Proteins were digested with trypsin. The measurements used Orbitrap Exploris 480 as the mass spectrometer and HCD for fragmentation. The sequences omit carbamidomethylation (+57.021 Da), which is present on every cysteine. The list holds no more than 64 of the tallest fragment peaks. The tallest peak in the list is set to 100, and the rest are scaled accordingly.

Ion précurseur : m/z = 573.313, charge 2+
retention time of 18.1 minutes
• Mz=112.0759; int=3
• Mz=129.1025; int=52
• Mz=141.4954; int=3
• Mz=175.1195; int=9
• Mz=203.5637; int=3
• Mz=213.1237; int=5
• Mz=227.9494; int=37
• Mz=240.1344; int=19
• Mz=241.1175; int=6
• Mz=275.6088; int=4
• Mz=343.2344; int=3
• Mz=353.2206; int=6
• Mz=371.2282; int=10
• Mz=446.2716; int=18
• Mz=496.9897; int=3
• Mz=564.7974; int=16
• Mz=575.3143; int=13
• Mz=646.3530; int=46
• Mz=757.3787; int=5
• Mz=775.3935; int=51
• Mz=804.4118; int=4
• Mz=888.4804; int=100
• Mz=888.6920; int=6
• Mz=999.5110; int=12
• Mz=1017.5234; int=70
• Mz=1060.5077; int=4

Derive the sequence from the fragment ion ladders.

The neutral mass of the precursor (m/z 573.313, 2+) is 1144.611 Da.

y fragments, read from the C-terminus, starting with one water and one proton (19.018):
y1 175.1195: +156.1017 = R
y? 446.2716: +271.1521 = a gap (residues unknown)
y? 575.3143: +129.0427 = E
y? 646.3530: +71.0387 = A
y? 775.3935: +129.0405 = E
y? 888.4804: +113.0869 = L/I
y? 1017.5234: +129.0430 = E
From the last y ion up to MH+: 128.10 = K

That gives KELEAE{271.1521}R; these steps do not settle the rest. Any L could be I.

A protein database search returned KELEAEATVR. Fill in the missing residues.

The gap of 271.1521 is ATV, calculated 271.153.
Whole peptide: calculated 1144.609 Da, measured 1144.611.

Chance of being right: 99%
Ion assignments: 888.4804 (y8) | 1017.5234 (y9) | 775.3935 (y7) | 646.3530 (y6) | 240.1344 (b2-18) | 446.2716 (y4) | 564.7974 (precursor-17^2) | 575.3143 (y5) | 999.5110 (y9-18) | 371.2282 (b3) | 175.1195 (y1) | 241.1175 (b2-17) | 353.2206 (b3-18) | 757.3787 (y7-18) | 343.2344 (a3)